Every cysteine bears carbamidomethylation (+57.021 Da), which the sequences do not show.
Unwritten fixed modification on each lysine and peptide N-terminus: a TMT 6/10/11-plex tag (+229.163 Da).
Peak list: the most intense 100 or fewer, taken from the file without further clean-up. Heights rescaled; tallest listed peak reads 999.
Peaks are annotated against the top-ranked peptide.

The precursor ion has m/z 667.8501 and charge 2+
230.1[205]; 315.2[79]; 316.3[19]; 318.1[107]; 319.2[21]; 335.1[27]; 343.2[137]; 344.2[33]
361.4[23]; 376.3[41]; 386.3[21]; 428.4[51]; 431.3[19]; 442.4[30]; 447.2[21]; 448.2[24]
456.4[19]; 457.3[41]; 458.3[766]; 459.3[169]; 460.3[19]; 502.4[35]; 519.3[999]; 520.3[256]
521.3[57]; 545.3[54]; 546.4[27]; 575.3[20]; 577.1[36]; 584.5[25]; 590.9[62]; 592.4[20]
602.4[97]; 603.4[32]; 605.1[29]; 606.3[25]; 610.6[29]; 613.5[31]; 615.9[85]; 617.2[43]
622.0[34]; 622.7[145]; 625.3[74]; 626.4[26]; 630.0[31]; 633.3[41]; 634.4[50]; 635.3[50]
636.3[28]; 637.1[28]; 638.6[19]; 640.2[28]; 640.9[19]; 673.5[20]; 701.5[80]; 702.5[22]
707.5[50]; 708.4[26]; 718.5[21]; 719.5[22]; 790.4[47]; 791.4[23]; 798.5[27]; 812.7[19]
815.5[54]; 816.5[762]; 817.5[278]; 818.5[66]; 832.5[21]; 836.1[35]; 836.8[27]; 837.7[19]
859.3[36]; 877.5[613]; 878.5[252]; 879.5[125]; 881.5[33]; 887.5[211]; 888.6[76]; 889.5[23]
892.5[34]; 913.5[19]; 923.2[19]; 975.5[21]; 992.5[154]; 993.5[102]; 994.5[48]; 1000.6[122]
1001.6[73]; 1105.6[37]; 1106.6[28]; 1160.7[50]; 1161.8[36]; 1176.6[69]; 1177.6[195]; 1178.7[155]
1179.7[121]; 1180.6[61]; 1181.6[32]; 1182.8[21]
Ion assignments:
y4: 519.3
b2: 458.3
b6: 816.5
y8: 877.5
b6 isotope: 817.5
y4 isotope: 520.3
y8 isotope: 878.5
b7: 887.5
b2 isotope: 459.3
y9: 992.5
b1: 343.2
b8: 1000.6
y2-NH3: 318.1
y9 isotope: 993.5
b4: 602.4
b5: 701.5
a1: 315.2
b7 isotope: 888.6
b8 isotope: 1001.6
b3: 545.3
b9: 1160.7
y7: 790.4
b9 isotope: 1161.8
b4 isotope: 603.4
b6-H2O: 798.5
y3: 448.2
y7 isotope: 791.4
b5 isotope: 702.5
y9-NH3: 975.5
Shortlist:
1. IDSGVDAICR, high, 99%
PTMs: only the fixed ones
Error: -0.5 ppm
Share of listed intensity explained: 64%
Backbone bonds with an ion: 9 of 9
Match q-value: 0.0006
Observed mass: 1333.686 Da
Order not fixed by the main ion series: none

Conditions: The specimen is from Pelagomonas calceolata. Recorded for this sample: strain: CCMP1756; material: cells; medium: Aquil synthetic seawater; mixed conditions: iron replete, deplete and resupply at high and low light, day and night, plus pooled reference; fraction: 4. Protease for the digest: trypsin. Peptides were fragmented with CID and the spectra were recorded on LTQ Orbitrap Velos. The fragment scans are low resolution (about ±0.5 m/z).